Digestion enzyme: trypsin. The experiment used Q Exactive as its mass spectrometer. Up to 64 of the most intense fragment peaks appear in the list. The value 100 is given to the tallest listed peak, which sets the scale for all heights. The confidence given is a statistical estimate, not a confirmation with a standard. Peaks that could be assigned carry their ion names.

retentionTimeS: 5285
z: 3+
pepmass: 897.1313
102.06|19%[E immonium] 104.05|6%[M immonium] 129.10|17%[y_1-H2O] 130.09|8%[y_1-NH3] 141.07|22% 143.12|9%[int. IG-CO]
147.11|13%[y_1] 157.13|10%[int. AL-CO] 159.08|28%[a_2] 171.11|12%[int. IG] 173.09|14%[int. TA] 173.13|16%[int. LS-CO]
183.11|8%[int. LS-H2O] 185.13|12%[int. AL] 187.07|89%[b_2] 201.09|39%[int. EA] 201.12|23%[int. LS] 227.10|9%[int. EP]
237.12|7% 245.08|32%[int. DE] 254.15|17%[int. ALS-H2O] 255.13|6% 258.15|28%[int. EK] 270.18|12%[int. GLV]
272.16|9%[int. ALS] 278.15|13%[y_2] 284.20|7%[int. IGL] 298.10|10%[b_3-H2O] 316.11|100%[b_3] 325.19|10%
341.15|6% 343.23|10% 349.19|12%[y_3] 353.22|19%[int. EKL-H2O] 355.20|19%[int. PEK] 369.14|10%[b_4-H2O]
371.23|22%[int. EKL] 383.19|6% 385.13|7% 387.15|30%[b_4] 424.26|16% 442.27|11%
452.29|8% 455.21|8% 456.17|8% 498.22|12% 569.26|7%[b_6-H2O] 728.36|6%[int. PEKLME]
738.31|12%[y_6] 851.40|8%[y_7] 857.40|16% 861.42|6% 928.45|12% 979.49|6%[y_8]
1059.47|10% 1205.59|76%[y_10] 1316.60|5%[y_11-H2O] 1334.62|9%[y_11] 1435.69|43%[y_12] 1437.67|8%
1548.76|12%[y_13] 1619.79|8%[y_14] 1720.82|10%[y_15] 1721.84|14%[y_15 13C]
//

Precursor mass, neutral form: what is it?
With 1.00728 as the proton mass, (m/z − 1.00728) × 3 = 2688.372 Da.

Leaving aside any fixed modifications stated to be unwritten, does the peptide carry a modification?
Nope.

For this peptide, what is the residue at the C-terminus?
K, that is, lysine.

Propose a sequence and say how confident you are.
1. ADEALSIGLVTAITEPEKLMEEAMK [firm, 99%]

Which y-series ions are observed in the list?
y1, y2, y3, y6, y7, y8, y10, y11, y12, y13, y14 and y15.

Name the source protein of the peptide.
3-hydroxybutyryl-CoA dehydratase (crt, A0A0B7GTK2, Treponema phagedenis), residues 168 to 192.

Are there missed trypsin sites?
Missed cleavages: 1; C-terminal to K18.